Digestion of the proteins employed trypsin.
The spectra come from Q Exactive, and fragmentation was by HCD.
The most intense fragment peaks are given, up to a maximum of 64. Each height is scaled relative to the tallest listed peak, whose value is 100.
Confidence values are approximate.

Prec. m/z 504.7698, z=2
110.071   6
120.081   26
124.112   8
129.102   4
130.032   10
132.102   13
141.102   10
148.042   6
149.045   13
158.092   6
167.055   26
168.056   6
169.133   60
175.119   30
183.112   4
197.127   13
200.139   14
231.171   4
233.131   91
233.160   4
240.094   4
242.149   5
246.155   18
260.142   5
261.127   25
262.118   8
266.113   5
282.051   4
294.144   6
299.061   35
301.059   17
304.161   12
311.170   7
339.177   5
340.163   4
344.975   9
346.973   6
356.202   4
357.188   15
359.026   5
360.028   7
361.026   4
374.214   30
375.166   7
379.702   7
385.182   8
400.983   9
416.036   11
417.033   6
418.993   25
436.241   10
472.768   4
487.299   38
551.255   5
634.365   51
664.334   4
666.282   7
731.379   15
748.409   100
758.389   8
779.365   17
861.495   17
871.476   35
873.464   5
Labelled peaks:
748.41: y6
233.13: a2
634.37: y5
487.30: y4
374.21: y3
175.12: y1
120.08: immonium F
261.13: b2
246.16: y2
861.50: y7
731.38: y6-NH3
357.19: y3-NH3
197.13: b2-CH4SO
262.12: int. NF
375.17: b3
311.17: b3-CH4SO
158.09: y1-NH3
242.15: int. LQ
472.77: precursor-CH4SO²⁺
356.20: y3-H2O
First choice: M[+15.9949]LNFLQAR
Reliability: confident
Modified residues: oxidation on M1
Formula: C44H73N13O12S
Calculated monoisotopic mass: 1007.5222 Da
Mass error: +2.8 ppm
Matched intensity: 52%
Stretches of unproven order: none